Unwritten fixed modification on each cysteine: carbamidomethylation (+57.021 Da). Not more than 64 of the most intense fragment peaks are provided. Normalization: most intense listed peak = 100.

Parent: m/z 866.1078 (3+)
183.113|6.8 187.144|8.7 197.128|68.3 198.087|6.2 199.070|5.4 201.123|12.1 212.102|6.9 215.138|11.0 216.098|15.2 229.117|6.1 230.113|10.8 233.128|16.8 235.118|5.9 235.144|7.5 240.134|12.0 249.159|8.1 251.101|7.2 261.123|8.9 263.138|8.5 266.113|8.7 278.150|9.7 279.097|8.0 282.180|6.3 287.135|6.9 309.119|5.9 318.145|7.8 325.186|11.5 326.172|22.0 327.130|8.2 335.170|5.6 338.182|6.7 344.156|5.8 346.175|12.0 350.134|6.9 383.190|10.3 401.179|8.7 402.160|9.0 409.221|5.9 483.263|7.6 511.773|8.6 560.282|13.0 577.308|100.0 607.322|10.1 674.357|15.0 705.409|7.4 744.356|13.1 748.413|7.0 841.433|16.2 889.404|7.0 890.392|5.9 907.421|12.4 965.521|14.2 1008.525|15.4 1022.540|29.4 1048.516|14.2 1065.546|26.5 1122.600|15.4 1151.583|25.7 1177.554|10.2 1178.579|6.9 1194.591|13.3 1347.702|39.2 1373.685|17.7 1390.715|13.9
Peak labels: nothing assigned
Putative peptide: not identified
Measured neutral mass: 2595.302 Da

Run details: The protease here was trypsin. Fragmentation | HCD.